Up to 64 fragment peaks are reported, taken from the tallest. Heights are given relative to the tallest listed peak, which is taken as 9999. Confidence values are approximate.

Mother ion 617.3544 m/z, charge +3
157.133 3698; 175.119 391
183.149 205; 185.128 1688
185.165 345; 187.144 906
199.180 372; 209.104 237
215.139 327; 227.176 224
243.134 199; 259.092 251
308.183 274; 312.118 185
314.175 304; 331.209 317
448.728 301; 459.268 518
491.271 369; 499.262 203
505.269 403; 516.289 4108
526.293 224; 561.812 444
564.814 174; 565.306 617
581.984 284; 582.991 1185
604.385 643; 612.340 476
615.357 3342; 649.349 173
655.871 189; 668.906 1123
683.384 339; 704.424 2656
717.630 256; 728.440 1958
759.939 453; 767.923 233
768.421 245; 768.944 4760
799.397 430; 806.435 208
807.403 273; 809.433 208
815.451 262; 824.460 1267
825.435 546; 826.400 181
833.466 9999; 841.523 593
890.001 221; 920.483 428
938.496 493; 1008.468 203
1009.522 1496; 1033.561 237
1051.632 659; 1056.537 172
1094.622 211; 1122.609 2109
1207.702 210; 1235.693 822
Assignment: ALEEAERPIIIVGQGVR
Probability correct: 0.99
Error: -0.4 ppm; Cleavages seen: 15 of 16; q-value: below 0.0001; Species: [Clostridium] asparagiforme; Observed mass: 1849.041 Da; Order taken from the database: G15-V16
Peaks accounted for: 157.133 a2; 175.119 y1; 185.128 b2; 199.180 int. II-28; 215.139 int. LE-28; 227.176 int. II; 243.134 int. LE; 259.092 int. EE; 308.183 y6^2; 314.175 b3; 331.209 y3; 448.728 b8^2; 459.268 y4; 499.262 y5-17; 505.269 b9^2; 516.289 y5; 561.812 b10^2; 604.385 y11^2; 615.357 y6; 668.906 y12^2; 704.424 y13^2; 728.440 y7; 759.939 y14-18^2; 768.944 y14^2; 799.397 b7; 824.460 y15-18^2; 833.466 y15^2; 841.523 y8; 890.001 y16^2; 1009.522 b9; 1094.622 a10; 1122.609 b10; 1207.702 a11; 1235.693 b11

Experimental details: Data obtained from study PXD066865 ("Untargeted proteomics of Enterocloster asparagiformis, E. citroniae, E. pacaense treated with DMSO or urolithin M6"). Recorded for this sample: material: cell lysate; treatment: vehicle (DMSO); time: 4 h. The protein sample was treated with trypsin for digestion. Acquisition instrument: Orbitrap Fusion.